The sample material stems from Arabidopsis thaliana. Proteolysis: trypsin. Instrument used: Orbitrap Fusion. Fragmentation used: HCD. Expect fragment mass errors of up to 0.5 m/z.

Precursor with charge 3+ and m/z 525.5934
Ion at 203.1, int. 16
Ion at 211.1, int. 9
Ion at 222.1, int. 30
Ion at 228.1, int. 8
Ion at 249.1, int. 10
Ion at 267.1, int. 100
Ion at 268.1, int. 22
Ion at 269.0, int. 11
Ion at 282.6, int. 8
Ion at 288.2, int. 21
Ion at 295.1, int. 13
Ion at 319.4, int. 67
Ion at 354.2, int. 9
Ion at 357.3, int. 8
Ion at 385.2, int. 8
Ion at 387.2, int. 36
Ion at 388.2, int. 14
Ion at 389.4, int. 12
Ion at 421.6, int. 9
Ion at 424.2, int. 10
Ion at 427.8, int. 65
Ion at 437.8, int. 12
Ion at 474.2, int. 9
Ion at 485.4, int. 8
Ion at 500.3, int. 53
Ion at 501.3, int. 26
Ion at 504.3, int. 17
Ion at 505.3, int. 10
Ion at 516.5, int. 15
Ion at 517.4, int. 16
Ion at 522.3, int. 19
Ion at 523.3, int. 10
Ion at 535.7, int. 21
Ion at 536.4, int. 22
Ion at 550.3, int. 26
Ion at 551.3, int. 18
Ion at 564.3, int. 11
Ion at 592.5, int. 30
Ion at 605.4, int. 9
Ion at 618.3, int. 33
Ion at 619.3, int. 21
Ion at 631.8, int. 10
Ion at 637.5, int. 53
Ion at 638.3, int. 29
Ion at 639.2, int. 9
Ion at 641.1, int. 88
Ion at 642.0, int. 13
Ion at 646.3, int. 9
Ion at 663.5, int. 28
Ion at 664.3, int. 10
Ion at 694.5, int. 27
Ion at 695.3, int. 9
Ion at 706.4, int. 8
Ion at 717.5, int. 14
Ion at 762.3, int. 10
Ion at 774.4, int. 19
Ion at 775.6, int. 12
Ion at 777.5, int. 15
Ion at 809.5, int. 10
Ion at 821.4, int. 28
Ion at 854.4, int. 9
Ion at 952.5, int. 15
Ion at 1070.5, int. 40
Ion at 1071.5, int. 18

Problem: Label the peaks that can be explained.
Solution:
504.3	y4
618.3	y6 +GG
717.5	y7 +V
854.4	y8 +H
485.4	y9(2+) +D
1070.5	y10 +T
592.5	y11(2+) +I
641.1	y12(2+) +P
295.1	b2 +MY
267.1	a2
427.8	y8(2+) or y12(3+)

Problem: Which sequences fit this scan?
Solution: MYPITDHVGGPPYK
Estimated probability: 99%
Other possibilities: none found

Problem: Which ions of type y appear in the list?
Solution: y4, y6, y7, y8, y9, y10, y11 and y12.

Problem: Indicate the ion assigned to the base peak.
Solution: The signal at m/z 267.1 is annotated a2: the first 2 residues (MY), charge 1+, minus CO.

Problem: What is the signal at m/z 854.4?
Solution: The peak at m/z 854.4 comes from y8, that is, the last 8 residues (HVGGPPYK), charge 1+.

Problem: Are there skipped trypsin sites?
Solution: No missed sites.